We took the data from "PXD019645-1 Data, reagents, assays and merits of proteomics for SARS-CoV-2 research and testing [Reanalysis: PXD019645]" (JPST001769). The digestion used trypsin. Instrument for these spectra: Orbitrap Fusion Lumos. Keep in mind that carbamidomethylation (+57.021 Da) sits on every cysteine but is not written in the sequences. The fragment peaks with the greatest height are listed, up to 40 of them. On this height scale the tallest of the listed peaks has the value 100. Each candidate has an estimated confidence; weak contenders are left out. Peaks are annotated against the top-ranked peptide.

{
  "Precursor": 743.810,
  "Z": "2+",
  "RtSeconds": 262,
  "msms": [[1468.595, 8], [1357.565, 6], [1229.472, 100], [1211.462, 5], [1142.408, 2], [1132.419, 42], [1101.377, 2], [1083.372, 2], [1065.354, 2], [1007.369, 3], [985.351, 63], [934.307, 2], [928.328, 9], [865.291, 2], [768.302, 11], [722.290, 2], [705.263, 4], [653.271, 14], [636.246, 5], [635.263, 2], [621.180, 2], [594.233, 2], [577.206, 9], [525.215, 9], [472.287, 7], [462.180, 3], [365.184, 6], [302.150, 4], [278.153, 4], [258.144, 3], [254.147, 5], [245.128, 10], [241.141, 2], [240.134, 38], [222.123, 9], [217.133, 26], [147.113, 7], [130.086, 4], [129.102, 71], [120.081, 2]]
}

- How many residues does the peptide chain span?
  12 residues.

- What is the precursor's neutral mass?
  First m/z − 1.00728, then × 2: 1485.605 Da.

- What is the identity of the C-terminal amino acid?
  Lysine [K].

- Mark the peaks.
  120.081 imm F, 129.102 y1-H2O, 130.086 y1-NH3, 147.113 y1, 217.133 int PF-CO, 240.134 b2-H2O, 245.128 int PF, 258.144 b2, 278.153 y2, 302.150 int PFG, 365.184 y3, 462.180 int PFGC, 525.215 y4, 577.206 int PFGCD, 635.263 y5-H2O, 636.246 y5-NH3, 653.271 y5, 705.263 int PFGCDQ, 768.302 y6, 928.328 y7, 985.351 y8, 1132.419 y9, 1211.462 y10-H2O, 1229.472 y10, 1357.565 y11

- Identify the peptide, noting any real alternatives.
  EKPFGCDQCSMK (secure, 99%)

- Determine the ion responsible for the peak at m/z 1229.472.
  mz=1229.472; ion=y10; description=the last 10 residues (PFGCDQCSMK), charge 1+

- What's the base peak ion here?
  mz=1229.472; ion=y10; description=the last 10 residues (PFGCDQCSMK), charge 1+

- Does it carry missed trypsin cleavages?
  Missed cleavages: none.

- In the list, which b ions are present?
  b2.